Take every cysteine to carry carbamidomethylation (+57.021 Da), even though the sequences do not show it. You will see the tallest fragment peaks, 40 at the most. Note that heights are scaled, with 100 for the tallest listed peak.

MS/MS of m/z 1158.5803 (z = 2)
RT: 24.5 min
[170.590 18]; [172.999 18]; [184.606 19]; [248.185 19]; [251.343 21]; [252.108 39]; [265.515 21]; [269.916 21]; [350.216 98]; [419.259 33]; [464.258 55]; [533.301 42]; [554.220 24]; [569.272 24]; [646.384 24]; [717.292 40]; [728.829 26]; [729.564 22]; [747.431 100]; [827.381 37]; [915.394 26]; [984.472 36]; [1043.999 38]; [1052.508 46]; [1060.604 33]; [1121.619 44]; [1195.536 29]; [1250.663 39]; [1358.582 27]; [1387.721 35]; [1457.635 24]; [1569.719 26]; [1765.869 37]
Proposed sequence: VIHNSYNTHENFITLNSGKK
Conf.: confident, 99%
Could also be: -
Modifications: none; Monoisotopic mass: 2315.1658 Da; Precursor mass error: -8.5 ppm; Protein's organism: Flavobacterium johnsoniae
What each peak is: 419.26 is y4; 533.30 is y5; 646.38 is y6; 747.43 is y7; 1121.62 is y10; 1250.66 is y11; 1387.72 is y12; 1765.87 is y15; 1052.51 is y18^2+; 350.22 is b3; 464.26 is b4; 1195.54 is b10; 728.83 is b12^2+; 1044.00 is y18-17^2+; 827.38 is b14-17^2+; 252.11 is internal HN

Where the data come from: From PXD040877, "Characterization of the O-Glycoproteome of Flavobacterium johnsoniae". The sample was prepared from Flavobacterium johnsoniae UW101. Experimental condition: strain: UW101; material: soluble fraction; extract: SDS-PAGE gel bands, trypsin digest. Proteins were proteolysed with trypsin. Mass spectrometer: Orbitrap Fusion Lumos.